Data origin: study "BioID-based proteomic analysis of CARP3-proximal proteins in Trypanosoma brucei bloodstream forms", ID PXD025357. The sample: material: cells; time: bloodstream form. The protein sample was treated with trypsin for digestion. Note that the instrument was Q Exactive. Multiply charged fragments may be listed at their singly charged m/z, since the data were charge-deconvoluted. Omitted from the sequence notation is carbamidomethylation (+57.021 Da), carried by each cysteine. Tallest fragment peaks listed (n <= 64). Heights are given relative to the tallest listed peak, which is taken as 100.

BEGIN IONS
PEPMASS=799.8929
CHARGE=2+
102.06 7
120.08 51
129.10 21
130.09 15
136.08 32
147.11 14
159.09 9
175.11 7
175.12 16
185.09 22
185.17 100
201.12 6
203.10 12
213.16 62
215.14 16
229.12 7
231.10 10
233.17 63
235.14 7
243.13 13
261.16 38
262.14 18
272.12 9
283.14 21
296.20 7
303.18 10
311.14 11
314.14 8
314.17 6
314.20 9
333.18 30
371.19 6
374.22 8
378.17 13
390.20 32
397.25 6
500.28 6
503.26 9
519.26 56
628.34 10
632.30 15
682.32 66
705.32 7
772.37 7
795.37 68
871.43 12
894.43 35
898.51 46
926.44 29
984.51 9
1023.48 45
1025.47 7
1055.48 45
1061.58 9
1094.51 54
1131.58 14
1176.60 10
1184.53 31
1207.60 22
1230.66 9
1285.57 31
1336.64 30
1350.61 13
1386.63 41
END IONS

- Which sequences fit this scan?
  VLTTEEMIYWADK
ID confidence: very strong, 99%

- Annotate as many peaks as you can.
  147.11	y1
262.14	y2
333.18	y3
519.26	y4
682.32	y5
926.44	y7
1055.48	y8
1184.53	y9
1285.57	y10
1386.63	y11
213.16	b2
314.20	b3
129.10	y1-H2O
130.09	y1-NH3
296.20	b3-H2O
397.25	b4-H2O
185.17	a2
185.09	internal-TT-H2O
203.10	internal-TT
215.14	internal-LT
231.10	internal-TE
102.06	E immonium
136.08	Y immonium
159.09	W immonium